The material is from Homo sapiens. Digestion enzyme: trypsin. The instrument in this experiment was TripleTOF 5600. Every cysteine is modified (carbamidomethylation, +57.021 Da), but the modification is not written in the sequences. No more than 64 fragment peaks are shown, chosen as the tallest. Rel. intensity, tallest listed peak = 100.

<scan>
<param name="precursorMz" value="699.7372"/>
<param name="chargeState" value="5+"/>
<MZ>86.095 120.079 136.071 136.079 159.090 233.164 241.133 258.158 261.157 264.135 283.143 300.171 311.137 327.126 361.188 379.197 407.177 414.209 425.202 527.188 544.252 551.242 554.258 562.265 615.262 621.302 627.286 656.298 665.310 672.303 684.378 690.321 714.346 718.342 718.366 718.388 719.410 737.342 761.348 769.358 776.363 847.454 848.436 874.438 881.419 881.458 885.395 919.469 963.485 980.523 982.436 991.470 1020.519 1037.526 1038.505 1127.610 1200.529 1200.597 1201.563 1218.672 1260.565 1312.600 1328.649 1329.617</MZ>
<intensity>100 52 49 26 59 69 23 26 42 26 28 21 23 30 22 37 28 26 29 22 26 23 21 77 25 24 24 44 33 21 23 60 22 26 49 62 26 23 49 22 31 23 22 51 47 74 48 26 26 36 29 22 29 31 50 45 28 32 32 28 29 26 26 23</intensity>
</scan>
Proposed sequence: LFNPNDDGKEEPPTTLLWVQYYLAQHYDK
Confidence in the match: 90%
Modifications: none
Molecular formula: C162H232N38O49
Theoretical neutral mass: 3493.6830 Da
Precursor mass error: -9.6 ppm
Share of listed intensity explained: 38%
Backbone bonds with an ion: 8 of 28
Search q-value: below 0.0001
Protein: N-alpha-acetyltransferase 15, NatA auxiliary subunit (NAA15, Q9BXJ9)
Residues: 358-386
Taxon: Homo sapiens
Observed mass: 3493.650 Da
Explained peaks:
m/z 86.10: imm L/I
m/z 562.27: y4+
m/z 233.16: a2+
m/z 690.32: y5+
m/z 159.09: imm W
m/z 120.08: imm F
m/z 874.44: y7+
m/z 761.35: y6+
m/z 656.30: y10-NH3++
m/z 261.16: b2+
m/z 327.13: int PND
m/z 425.20: y3+
m/z 718.34: b13-H2O++
m/z 414.21: int WVQ
m/z 544.25: y4-H2O+
m/z 1328.65: y10+
m/z 714.35: y11++
m/z 769.36: b14-NH3++
m/z 554.26: int VQYY
m/z 672.30: y5-H2O+